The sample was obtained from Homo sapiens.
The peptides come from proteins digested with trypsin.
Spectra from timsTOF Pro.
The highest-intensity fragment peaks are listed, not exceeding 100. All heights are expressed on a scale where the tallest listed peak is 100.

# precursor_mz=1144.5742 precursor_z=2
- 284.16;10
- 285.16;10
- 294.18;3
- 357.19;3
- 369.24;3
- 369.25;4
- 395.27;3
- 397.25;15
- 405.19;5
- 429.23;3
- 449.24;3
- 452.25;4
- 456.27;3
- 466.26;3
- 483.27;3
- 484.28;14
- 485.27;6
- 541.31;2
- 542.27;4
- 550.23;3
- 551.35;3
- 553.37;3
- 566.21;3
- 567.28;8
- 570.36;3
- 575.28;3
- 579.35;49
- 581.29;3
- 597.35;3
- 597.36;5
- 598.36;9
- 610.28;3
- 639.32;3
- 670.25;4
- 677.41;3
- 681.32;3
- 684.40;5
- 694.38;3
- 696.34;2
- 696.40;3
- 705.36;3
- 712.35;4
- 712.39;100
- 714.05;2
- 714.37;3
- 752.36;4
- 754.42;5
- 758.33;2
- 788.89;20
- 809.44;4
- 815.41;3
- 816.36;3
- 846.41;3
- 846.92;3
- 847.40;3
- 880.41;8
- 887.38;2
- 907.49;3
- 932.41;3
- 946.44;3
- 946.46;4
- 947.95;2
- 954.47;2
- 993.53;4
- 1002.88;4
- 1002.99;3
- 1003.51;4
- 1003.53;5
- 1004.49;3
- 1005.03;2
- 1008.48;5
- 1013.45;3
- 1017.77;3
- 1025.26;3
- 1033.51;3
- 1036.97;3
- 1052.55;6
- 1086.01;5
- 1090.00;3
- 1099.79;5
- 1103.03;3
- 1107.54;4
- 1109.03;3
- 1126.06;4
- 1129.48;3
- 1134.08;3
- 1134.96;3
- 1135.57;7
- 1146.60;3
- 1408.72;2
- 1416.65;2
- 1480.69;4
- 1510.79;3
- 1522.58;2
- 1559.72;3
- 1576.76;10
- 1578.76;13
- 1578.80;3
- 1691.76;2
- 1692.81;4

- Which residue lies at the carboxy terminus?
  Lysine (K)

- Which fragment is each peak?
  284.16: b3 | 294.18: y2 | 369.25: a4 | 397.25: b4 | 429.23: internal ISID | 452.25: y4 | 466.26: b5-H2O | 484.28: b5 | 567.28: y5 | 579.35: b6-H2O | 597.36: b6 | 639.32: y12-H2O^2 | 684.40: a7 | 694.38: b7-H2O | 712.39: b7 | 752.36: y7 | 788.89: y15^2 | 809.44: b8 | 846.41: y16^2 | 846.92: y16^2 isotope | 880.41: y8 | 946.46: y18^2 | 993.53: b10 | 1002.99: y19^2 | 1008.48: y9 | 1052.55: y20^2 | 1107.54: y10 | 1135.57: prec-H2O^2 | 1408.72: b14 | 1559.72: y15-NH3 | 1576.76: y15 | 1691.76: y16

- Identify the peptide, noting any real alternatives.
  SPVISIDPPSSTVQQGQDASFK - 98%

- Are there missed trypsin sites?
  Missed sites: 0.

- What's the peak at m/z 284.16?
  Identity of m/z 284.16: b3 - the first 3 residues (SPV), charge 1+.